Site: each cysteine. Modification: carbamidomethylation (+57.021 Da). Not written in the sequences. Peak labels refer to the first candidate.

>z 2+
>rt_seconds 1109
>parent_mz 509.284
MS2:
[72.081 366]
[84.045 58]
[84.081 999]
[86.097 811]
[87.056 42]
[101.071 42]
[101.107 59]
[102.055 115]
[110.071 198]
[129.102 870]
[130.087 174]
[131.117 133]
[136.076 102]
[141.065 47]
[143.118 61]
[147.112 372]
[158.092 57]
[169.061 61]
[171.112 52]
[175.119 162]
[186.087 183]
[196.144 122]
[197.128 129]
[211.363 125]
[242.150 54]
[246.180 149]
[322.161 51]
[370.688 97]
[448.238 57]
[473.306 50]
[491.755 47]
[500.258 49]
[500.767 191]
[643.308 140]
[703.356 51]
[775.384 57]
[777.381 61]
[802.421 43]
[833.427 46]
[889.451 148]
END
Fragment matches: y1+ = 147.112, y2+ = 246.180, y4+ = 473.306, y6+ = 703.356, y7+ = 802.421, y8+ = 889.451, y1-H2O+ = 129.102, y1-NH3+ = 130.087, a1+ = 101.107, p-NH3++ = 500.767, imm V = 72.081, imm K-NH3 = 84.081, imm L/I = 86.097, imm N = 87.056
Candidate sequences:
- KSVDDINVK (prob. 0.99)
Elemental formula: C43H76N12O16
Theoretical neutral mass: 1016.5502 Da
Share of listed intensity explained: 65%
Bond coverage: 6 of 8
Measured neutral mass: 1016.553 Da

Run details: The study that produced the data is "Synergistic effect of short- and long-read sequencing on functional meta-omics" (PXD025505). The study compares short-read, long-read and hybrid metagenomic assemblies for gene and protein prediction. For one human fecal sample from a healthy volunteer, metatranscriptomic and metaproteomic data were used to check the metagenome-based protein predictions. The single metaproteomic run is searched against the predicted protein databases. Sample conditions: organism: human gut metagenome; material: feces; clinical group: healthy; extract: protein fraction from sequential DNA/RNA/protein extraction, in-gel tryptic digest. enzyme=trypsin. Instrument: Q Exactive HF.